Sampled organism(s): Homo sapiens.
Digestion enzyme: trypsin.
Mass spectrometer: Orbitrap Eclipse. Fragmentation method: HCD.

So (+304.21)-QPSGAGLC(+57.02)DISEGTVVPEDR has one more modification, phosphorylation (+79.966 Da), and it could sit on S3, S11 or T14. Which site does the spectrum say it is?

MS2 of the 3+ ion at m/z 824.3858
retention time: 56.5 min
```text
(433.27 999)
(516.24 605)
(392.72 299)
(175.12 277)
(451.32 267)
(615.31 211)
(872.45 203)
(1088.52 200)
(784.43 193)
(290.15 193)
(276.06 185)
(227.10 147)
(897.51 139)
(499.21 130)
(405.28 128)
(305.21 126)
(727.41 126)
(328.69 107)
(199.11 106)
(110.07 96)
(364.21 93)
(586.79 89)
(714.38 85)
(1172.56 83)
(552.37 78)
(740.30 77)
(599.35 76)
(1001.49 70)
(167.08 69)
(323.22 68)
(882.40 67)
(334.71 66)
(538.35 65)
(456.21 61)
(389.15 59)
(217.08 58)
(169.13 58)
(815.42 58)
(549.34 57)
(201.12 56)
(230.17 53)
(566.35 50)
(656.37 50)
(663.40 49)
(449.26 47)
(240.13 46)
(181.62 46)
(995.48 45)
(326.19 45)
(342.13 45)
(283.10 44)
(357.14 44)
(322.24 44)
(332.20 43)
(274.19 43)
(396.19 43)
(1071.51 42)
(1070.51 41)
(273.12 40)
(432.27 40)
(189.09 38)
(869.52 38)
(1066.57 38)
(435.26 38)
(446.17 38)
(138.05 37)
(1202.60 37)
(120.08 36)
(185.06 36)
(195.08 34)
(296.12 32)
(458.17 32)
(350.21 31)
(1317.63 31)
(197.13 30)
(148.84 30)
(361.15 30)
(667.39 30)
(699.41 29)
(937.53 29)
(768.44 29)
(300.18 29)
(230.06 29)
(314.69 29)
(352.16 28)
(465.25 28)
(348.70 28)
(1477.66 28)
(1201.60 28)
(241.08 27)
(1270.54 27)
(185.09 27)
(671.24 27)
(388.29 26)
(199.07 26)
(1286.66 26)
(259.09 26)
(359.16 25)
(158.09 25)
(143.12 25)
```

b_6 at 882.40, b_7 at 995.48 and y_10 at 1088.52 can be explained by S3 but not by S11. Judged by y_8 at 872.45, y_9 at 1001.49 and y_10 at 1088.52, the fit is to S3 and not to T14. Result: site S3, (+304.21)-QPS(+79.97)GAGLC(+57.02)DISEGTVVPEDR.

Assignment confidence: 99%
Fragment matches:
mz,ion
158.09,y_1-NH3
169.13,VP-CO internal
175.12,y_1
189.09,SE-CO internal
197.13,VP internal
199.07,SE-H2O internal
199.11,PE-CO internal
201.12,IS internal
217.08,SE internal
227.10,PE internal
273.12,y_2-NH3
276.06,C(+57.02)D internal
290.15,y_2
305.21,intact tag
342.13,PED internal
389.15,LC(+57.02)D internal
405.28,a_1
433.27,b_1
446.17,GLC(+57.02)D internal
499.21,y_4-NH3
516.24,y_4
599.35,b_3-H3PO4
615.31,y_5
656.37,b_4-H3PO4
714.38,y_6
727.41,b_5-H3PO4
784.43,b_6-H3PO4
815.42,y_7
872.45,y_8
882.40,b_6
897.51,b_7-H3PO4
995.48,b_7
1001.49,y_9
1070.51,y_10-H2O
1071.51,y_10-H2O iso1
1088.52,y_10
1172.56,b_9-H3PO4
1201.60,y_11
1202.60,y_11 iso1
1270.54,b_9